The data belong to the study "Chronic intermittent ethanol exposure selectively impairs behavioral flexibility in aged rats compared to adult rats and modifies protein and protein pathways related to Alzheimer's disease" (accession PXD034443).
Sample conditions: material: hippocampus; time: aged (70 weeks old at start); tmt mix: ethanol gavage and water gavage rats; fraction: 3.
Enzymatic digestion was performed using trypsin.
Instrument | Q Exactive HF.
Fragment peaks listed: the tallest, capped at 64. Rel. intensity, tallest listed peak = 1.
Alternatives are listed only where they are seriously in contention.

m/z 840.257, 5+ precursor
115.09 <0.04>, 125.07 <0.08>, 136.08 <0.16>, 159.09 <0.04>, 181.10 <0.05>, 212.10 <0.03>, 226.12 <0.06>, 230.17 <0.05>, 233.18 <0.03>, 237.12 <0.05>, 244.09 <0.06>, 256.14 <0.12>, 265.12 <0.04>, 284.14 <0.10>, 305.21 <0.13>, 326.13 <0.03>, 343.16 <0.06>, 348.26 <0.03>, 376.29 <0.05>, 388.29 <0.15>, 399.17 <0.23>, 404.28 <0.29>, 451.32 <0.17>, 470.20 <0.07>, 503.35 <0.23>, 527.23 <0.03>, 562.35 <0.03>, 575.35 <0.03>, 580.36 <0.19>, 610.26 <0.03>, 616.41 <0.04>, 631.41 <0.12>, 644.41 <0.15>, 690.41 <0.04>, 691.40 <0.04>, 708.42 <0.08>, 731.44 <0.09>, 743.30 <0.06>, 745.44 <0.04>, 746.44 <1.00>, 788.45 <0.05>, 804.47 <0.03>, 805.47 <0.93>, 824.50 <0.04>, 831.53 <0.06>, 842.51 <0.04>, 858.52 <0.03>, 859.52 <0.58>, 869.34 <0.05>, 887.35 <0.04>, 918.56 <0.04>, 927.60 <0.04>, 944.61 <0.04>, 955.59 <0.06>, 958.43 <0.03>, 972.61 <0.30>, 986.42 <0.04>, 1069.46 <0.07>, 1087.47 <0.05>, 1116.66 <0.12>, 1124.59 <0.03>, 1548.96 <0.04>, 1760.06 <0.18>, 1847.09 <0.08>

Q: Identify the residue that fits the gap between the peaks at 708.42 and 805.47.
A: Gap: 97.05 | Match: proline (P) | Residue mass: 97.05

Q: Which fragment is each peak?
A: 136.08 is immonium Y, 159.09 is immonium W, 212.10 is internal PN, 226.12 is internal PQ, 237.12 is internal TY-28, 244.09 is internal QD, 256.14 is internal PW-28, 265.12 is internal TY, 284.14 is internal PW, 305.21 is cleaved tag, 343.16 is internal VQD, 376.29 is a1, 399.17 is internal PWD, 404.28 is b1, 451.32 is y1, 470.20 is internal PWDA, 503.35 is b2, 527.23 is internal PWDAG, 562.35 is y2-18, 580.36 is y2, 631.41 is b3, 644.41 is internal PNK(+304.21), 690.41 is y3-18, 691.40 is y3-17, 708.42 is y3, 731.44 is internal SPNK(+304.21), 746.44 is b4, 788.45 is y4-17, 805.47 is y4, 831.53 is a5, 842.51 is internal PNK(+304.21)PT, 859.52 is b5, 918.56 is y5, 944.61 is a6, 955.59 is internal PNK(+304.21)PTI, 972.61 is b6, 1116.66 is y7, 1548.96 is y8, 1760.06 is y10, 1847.09 is y11

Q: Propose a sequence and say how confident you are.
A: (+304.21)-VVQDLIPWDAGTDSGVTYESPNK(+304.21)PTIPQEK(+304.21)
Reliability: 99%